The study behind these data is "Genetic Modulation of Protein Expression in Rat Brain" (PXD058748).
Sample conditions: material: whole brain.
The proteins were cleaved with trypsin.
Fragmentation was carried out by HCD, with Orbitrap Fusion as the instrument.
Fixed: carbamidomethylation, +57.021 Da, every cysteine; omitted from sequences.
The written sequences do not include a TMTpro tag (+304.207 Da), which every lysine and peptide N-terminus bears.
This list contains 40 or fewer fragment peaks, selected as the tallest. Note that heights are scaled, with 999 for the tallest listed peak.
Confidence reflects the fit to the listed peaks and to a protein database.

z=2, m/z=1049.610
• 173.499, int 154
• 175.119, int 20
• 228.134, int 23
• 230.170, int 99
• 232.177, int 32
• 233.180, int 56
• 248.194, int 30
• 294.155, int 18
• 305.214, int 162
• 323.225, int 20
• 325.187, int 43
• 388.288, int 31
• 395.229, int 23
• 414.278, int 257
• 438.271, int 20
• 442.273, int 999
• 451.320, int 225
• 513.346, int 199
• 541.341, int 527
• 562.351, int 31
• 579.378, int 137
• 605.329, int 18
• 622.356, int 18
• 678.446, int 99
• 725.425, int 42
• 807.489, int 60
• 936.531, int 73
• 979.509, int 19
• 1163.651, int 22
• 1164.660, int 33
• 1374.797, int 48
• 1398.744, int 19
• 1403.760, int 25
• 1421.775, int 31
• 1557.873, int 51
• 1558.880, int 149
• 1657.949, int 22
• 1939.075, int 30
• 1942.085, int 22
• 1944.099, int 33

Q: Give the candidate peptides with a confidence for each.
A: HVPSPLNLEEVQK
Assignment confidence: 99%

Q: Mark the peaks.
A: y1 (451.32) | y2 (579.38) | y3 (678.45) | y4 (807.49) | y5 (936.53) | y7 (1163.65) | y11 (1557.87) | b1 (442.27) | b2 (541.34) | b4 (725.43) | y2-NH3 (562.35) | b10-NH3 (1403.76) | a1 (414.28) | a2 (513.35) | internal LN (228.13) | internal PLN (325.19) | internal PSPL (395.23) | internal PLNL (438.27) | internal PSPLNL (622.36) | tag ion (305.21)